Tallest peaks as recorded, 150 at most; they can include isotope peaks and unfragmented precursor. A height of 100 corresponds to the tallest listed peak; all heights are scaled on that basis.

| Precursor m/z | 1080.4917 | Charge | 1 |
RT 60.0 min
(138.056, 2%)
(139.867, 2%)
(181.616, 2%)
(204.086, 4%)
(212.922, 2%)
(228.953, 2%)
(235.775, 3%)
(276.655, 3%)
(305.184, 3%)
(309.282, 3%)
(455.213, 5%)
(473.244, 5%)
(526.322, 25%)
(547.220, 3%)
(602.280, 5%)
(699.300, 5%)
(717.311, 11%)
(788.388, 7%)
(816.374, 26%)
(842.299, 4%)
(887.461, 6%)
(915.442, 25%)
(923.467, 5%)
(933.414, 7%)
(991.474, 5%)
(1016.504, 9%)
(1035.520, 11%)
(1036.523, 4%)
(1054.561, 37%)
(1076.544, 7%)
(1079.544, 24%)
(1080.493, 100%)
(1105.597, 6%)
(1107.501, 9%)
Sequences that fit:
* FPEVEDVVM[Oxidation] | 99%
Modifications: oxidation on M9
Monoisotopic mass: 1079.4845 Da
Explained intensity: 50%
Source protein: Eukaryotic translation initiation factor 2 subunit 1 (EIF2S1, P05198)
Protein positions: 13-21
Taxon: Homo sapiens
Observed mass: 1079.484 Da
Interpreted peaks: 933.414 y8; 473.244 b4; 602.280 b5 +E; 717.311 b6 +D; 816.374 b7 +V; 915.442 b8 +V; 699.300 b6-H2O; 1080.493 prec; 455.213 int(PEVE)

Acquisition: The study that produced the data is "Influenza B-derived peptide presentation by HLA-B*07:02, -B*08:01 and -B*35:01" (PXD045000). The sample was prepared from Homo sapiens. Experimental condition: strain: C1R.B*07:02; material: B-lymphoblastoid cells; genotype: transfected with HLA-B*07:02; treatment: uninfected; extract: HLA class I peptides immunopurified with W6/32 antibody; fraction: pool 4. Prep note: protease digestion skipped. MS instrument: Q Exactive.